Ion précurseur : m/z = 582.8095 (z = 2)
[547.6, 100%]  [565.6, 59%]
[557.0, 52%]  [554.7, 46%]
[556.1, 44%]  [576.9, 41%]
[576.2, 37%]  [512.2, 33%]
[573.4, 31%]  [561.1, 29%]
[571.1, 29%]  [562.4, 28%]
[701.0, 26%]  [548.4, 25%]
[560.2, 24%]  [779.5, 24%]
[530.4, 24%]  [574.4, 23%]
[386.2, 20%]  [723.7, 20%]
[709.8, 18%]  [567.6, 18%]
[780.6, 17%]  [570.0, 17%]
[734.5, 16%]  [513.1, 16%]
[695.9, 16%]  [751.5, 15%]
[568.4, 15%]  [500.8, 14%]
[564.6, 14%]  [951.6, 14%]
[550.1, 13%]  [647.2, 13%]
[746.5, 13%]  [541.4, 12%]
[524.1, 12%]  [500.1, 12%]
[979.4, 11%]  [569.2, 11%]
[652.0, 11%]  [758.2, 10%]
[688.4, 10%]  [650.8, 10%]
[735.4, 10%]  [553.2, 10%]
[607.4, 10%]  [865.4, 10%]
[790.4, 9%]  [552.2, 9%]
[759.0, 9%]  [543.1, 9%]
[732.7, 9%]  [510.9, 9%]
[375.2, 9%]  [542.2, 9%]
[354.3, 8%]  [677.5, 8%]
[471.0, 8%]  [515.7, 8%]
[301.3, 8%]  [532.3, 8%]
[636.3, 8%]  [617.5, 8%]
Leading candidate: GRGDQYITVR
Match confidence: 90%
Alternatives: -
Elemental formula: C49H81N17O16
Calculated monoisotopic mass: 1163.6047 Da
Error: -0.2 ppm
Intensity explained: 13%
Bonds covered: 4 of 9
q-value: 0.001
Source protein: Chaperone protein DnaJ (dnaJ, A0AAC9QTW9)
Position in protein: 338-347
Protein's organism: Eubacterium limosum
Precursor neutral mass: 1163.604 Da
Order not fixed by the main ion series: G3-D4, Q5-I7, T8-R10
Assigned peaks: 554.7 y9++, 573.4 p-H2O++, 779.5 y6, 386.2 b4, 951.6 y8, 790.4 b7, 375.2 y3

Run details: Organism of origin: Eubacterium limosum. Recorded for this sample: strain: ATCC 8486; material: cells; medium: defined medium with 50 mM proline betaine; treatment: growth substrate proline betaine. Digestion was done with trypsin. MS/MS acquired on Orbitrap Fusion. Fragment m/z values are accurate only to about 0.5.